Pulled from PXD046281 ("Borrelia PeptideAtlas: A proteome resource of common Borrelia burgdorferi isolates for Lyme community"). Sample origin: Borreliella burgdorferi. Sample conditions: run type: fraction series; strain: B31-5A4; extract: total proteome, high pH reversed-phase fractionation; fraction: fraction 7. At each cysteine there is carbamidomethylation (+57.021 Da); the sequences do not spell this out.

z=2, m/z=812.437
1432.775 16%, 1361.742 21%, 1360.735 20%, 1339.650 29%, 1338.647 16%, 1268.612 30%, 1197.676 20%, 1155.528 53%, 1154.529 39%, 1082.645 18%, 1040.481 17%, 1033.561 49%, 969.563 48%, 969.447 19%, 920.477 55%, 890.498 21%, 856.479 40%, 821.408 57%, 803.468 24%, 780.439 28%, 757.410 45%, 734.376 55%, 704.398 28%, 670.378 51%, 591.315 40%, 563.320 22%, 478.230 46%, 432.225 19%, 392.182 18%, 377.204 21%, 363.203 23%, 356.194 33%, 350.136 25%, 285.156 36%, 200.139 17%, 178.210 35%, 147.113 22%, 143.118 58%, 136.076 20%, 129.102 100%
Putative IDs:
  KAYDIIVSPM[+15.9949]LTEK	almost certain
Mods: oxidation on M10
Observed mass: 1622.859 Da
Annotation: y1-H2O 129.102, y7 821.408, y8 920.477, y6 734.376, y6-CH4SO 670.378, y9 1033.561, y9-CH4SO 969.563, b4 478.230, y7-CH4SO 757.410, b5 591.315, y8-CH4SO 856.479, prec-CH4SO++ 780.439, b6 704.398, int(AYD) 350.136, b7 803.468, b3 363.203, y1 147.113, a5 563.320, y3 377.204, b8 890.498, y12-CH4SO 13C 1361.742, y12-CH4SO 1360.735, imm Y 136.076, y11-CH4SO 1197.676, int(YDI) 392.182, y10-CH4SO 1082.645, b2 200.139